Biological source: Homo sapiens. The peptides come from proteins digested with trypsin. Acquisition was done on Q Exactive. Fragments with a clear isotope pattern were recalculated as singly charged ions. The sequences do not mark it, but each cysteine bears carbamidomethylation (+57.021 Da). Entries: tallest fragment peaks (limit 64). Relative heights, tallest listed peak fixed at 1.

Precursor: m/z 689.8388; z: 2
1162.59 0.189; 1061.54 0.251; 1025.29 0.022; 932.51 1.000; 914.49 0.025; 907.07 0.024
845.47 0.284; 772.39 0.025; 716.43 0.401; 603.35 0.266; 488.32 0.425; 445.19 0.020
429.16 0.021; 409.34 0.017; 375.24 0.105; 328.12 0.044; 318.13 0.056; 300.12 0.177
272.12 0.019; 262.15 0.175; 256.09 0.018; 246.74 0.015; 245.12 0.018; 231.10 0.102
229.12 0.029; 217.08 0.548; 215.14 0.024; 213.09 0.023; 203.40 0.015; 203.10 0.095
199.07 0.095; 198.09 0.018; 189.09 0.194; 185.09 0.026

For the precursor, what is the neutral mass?
(m/z − 1.00728) × 2 = 1377.663 Da.

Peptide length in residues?
12 residues long.

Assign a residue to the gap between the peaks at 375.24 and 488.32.
It works out to 113.08, which fits leucine or isoleucine (L/I) (residue mass 113.08).

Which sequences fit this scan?
TDTESELDLISR (99%)

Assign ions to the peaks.
a2 at 189.09; b2-H2O at 199.07; internal TE-CO at 203.10; internal TE-H2O at 213.09; b2 at 217.08; internal LD at 229.12; internal TE at 231.10; y2-NH3 at 245.12; y2 at 262.15; b3-H2O at 300.12; b3 at 318.13; y3 at 375.24; b4-H2O at 429.16; internal SELD at 445.19; y4 at 488.32; y5 at 603.35; y6 at 716.43; y7 at 845.47; y8-H2O at 914.49; y8 at 932.51; y9 at 1061.54; y10 at 1162.59

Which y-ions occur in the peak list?
y2, y3, y4, y5, y6, y7, y8, y9 and y10.

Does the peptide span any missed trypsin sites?
Zero missed sites.

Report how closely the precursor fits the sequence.
The calculated m/z is 689.8385, so the error is +0.5 ppm.